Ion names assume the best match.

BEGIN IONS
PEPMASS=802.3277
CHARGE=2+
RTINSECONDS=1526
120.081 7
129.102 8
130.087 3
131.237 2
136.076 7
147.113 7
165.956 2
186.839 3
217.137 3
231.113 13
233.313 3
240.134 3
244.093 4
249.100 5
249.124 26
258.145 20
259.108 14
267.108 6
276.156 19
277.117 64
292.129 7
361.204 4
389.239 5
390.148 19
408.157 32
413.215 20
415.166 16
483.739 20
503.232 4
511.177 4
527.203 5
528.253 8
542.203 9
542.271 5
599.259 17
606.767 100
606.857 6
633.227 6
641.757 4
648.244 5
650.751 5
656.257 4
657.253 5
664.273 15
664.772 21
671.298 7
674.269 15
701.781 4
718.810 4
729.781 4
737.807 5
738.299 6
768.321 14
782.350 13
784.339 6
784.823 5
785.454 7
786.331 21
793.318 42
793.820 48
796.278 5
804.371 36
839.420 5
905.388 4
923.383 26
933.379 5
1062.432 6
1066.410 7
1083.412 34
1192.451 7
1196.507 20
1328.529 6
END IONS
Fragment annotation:
| m/z | ion |
|---|---|
| 147.113 | y1 +K |
| 276.156 | y2 +E |
| 413.215 | y3 +H |
| 671.298 | y5 +EE |
| 786.331 | y6 +D |
| 923.383 | y7 +H |
| 1083.412 | y8 +C[+57.0215] |
| 542.203 | y8 2+ |
| 1196.507 | y9 +L |
| 664.273 | y10 2+ +M |
| 737.807 | y11 2+ +F |
| 277.117 | b2 +EF |
| 408.157 | b3 +M |
| 129.102 | y1-H2O |
| 130.087 | y1-NH3 |
| 258.145 | y2-H2O |
| 768.321 | y6-H2O |
| 905.388 | y7-H2O |
| 259.108 | b2-H2O |
| 390.148 | b3-H2O |
| 503.232 | b4-H2O |
| 249.124 | a2 |
| 793.318 | precursor-H2O 2+ |
| 793.820 | precursor-NH3 2+ |
| 249.100 | internal-EH-H2O |
| 267.108 | internal-EH |
| 511.177 | internal-HDEE |
| 120.081 | imm F |
| 664.772 | y10 2+ M+1 |
Match: EFMLC[+57.0215]HDEEHEK (0.99)
Mods: carbamidomethylation on C5; Molecular formula: C67H98N18O24S2; Calculated monoisotopic mass: 1602.6443 Da; Residues the ladder does not order: none

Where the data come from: Organism: Homo sapiens. Sample details: strain: K562; treatment: none (nuclear proteome); extract: nuclear extract, FASP digest; method: label-free, SAX fractionation; fraction: SAX pH 5. Protein digestion was performed with trypsin. Fragment ions were generated by HCD.